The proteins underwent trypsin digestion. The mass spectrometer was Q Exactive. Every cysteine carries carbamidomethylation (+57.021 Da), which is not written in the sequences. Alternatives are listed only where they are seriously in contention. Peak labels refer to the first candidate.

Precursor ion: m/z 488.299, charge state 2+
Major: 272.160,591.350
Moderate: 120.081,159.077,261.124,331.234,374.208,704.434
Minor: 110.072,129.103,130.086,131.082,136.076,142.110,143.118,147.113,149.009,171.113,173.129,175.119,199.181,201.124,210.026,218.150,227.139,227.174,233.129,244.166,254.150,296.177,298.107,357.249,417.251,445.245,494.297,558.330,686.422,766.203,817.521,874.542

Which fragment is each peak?
| m/z | ion |
|---|---|
| 147.113 | y1+ |
| 218.150 | y2+ |
| 331.234 | y3+ |
| 494.297 | y4+ |
| 591.350 | y5+ |
| 296.177 | y5++ |
| 704.434 | y6+ |
| 817.521 | y7+ |
| 874.542 | y8+ |
| 159.077 | b2+ |
| 272.160 | b3+ |
| 129.103 | y1-H2O+ |
| 130.086 | y1-NH3+ |
| 201.124 | y2-NH3+ |
| 254.150 | b3-H2O+ |
| 131.082 | a2+ |
| 244.166 | a3+ |
| 143.118 | internal GL-CO |
| 171.113 | internal GL |
| 199.181 | internal LL-CO |
| 227.174 | internal LL |
| 233.129 | internal PY-CO |
| 261.124 | internal PY |
| 374.208 | internal LPY |
| 445.245 | internal PYLA |
| 136.076 | immonium Y |

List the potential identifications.
TGLLPYLAK
Reliability: very strong
Alternative assignments: none